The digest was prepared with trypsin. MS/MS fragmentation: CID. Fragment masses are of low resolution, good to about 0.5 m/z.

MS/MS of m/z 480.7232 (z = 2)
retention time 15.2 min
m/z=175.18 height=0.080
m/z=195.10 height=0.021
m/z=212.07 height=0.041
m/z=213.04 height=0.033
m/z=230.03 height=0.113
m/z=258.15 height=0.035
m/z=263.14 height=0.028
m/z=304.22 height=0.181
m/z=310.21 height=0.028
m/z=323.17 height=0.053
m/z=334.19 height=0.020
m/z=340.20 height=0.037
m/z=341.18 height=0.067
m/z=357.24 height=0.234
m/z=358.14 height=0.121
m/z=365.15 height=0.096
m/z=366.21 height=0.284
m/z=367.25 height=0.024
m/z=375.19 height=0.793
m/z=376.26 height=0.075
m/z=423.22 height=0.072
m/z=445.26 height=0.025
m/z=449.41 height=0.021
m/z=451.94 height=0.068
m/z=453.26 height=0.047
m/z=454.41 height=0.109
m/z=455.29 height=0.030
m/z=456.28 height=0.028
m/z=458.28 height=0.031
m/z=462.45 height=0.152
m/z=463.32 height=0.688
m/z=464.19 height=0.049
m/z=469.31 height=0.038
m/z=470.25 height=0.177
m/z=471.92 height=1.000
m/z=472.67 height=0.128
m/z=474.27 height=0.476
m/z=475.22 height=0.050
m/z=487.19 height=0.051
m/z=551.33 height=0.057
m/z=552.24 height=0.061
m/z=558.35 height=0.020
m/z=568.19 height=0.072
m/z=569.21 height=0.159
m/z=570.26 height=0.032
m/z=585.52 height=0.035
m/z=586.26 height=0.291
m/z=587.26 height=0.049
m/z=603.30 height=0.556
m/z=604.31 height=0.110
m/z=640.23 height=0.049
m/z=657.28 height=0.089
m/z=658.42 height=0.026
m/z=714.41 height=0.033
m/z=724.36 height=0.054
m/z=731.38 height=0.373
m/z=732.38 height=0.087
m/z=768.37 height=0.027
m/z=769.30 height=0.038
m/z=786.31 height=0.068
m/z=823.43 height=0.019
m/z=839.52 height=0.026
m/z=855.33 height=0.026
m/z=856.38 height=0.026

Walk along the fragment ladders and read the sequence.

Precursor m/z 480.7232, charge 2+, neutral mass 959.432 Da.

y fragments, read from the C-terminus, starting with one water and one proton (19.018):
y1 175.18: +156.16 = R
y2 304.22: +129.04 = E
y3 375.19: +70.97 = A
y4 474.27: +99.08 = V
y5 603.30: +129.03 = E
y6 731.38: +128.08 = K/Q
Delta (MH+ - last y): 229.06 = a gap that could be D + N, or K/Q + T

b series, reading in from the N-terminus, initial value a proton (1.007):
b2 230.03: +229.02 = a gap that could be D + N, or K/Q + T
b4 487.19: +257.16 = a gap that could be A + W, or E + K/Q, or R + T
b5 586.26: +99.07 = V
b6 657.28: +71.02 = A
b7 786.31: +129.03 = E
From the final b ion to the full peptide (MH+, water subtracted): 156.12 = R

What the steps support is <gap 229.02>(K/Q)EVAER; they leave the rest open.

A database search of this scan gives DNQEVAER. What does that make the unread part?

229.02: DN, 229.070 by calculation
The peptide's calculated mass is 959.431 Da.

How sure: very high
Peak identities: 175.18 -> y1, 212.07 -> b2-H2O, 230.03 -> b2, 304.22 -> y2, 340.20 -> b3-H2O, 341.18 -> b3-NH3, 357.24 -> y3-H2O or y6-H2O++, 366.21 -> y6++, 375.19 -> y3, 376.26 -> y3 M+1, 423.22 -> y7++, 470.25 -> b4-NH3, 471.92 -> precursor-H2O++, 472.67 -> precursor-NH3++, 474.27 -> y4, 475.22 -> y4 M+1, 487.19 -> b4, 568.19 -> b5-H2O, 569.21 -> b5-NH3, 570.26 -> b5-NH3 M+1, 586.26 -> b5, 587.26 -> b5 M+1, 603.30 -> y5, 604.31 -> y5 M+1, 640.23 -> b6-NH3, 657.28 -> b6, 658.42 -> b6 M+1, 714.41 -> y6-NH3, 731.38 -> y6, 732.38 -> y6 M+1, 768.37 -> b7-H2O, 769.30 -> b7-NH3, 786.31 -> b7